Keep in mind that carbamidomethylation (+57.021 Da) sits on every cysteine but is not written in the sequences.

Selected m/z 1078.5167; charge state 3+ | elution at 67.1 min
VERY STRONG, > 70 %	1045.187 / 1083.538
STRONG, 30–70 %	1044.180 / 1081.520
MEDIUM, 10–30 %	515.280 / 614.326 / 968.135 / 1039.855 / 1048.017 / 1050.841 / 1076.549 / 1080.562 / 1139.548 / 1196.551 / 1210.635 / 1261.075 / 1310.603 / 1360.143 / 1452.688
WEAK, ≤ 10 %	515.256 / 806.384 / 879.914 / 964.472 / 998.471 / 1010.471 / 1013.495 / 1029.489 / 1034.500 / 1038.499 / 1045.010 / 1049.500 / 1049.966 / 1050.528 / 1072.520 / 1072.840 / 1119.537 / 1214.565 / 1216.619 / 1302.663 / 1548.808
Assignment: SQIWVVEDGTVNFFPGTFEEYKEDLQR
Confidence in the match: fairly confident, 90%
Elemental formula: C148H213N35O47; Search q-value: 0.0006; Order not shown by the fragments: Q2-W4, D8-V11, N12-F13, P15-R27
Ions assigned:
| m/z | ion |
|---|---|
| 515.256 | b4 |
| 614.326 | b5 |
| 806.384 | y13²⁺ |
| 879.914 | y14²⁺ |
| 1010.471 | y16²⁺ |
| 1049.500 | y26³⁺ |
| 1072.520 | precursor-H2O³⁺ |
| 1072.840 | precursor-NH3³⁺ |
| 1196.551 | y20²⁺ |
| 1261.075 | y21²⁺ |
| 1310.603 | y22²⁺ |
| 1360.143 | y23²⁺ |

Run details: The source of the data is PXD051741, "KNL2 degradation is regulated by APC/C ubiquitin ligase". Sample source (organism): Arabidopsis thaliana. Proteins were digested with trypsin. The experiment used maXis as its mass spectrometer.